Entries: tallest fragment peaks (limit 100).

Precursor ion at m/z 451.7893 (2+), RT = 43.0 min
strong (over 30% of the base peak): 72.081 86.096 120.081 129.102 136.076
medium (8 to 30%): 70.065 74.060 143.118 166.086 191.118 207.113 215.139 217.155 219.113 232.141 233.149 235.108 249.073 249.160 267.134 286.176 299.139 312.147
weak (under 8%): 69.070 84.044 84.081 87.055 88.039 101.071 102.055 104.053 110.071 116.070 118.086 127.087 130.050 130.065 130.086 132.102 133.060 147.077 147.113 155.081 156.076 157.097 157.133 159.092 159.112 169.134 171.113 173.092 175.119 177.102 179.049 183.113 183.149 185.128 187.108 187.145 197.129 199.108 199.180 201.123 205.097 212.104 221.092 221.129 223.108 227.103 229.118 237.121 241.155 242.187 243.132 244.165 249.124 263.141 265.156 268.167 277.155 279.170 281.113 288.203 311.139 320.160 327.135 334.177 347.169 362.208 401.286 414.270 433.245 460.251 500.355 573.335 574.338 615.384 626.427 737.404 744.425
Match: LYVLKPVA - 0.80
Fragment matches: y3 (286.176); y4 (414.270); y6 (626.427); b2 (277.155); y2-H2O (171.113); y3-H2O (268.167); a2 (249.160); imm(P) (70.065); imm(V) (72.081); imm(K-NH3) (84.081); imm(L/I) (86.096); imm(Y) (136.076)

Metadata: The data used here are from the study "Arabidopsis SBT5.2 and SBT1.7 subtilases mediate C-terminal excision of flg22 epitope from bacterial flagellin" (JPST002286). The study sought Arabidopsis apoplastic proteases that cleave bacterial flagellin at the C-terminus of the flg22 epitope. Proteins secreted into submerged culture medium were separated by native two-dimensional electrophoresis, active gel pieces were found with a fluorescence-quenching substrate and identified by in-gel digestion proteomics. Flagellin digests made with medium from wild-type and subtilase mutant plants were compared, and the leaf apoplast proteome was compared with the submerged culture medium proteome. Sample details: organism: Arabidopsis thaliana; strain: Columbia; material: leaf apoplastic fluid; genotype: wild type; extract: Lys-C/trypsin digest. Enzymatic digestion was performed using trypsin. The mass spectrometer used was Q Exactive, with HCD as the fragmentation method.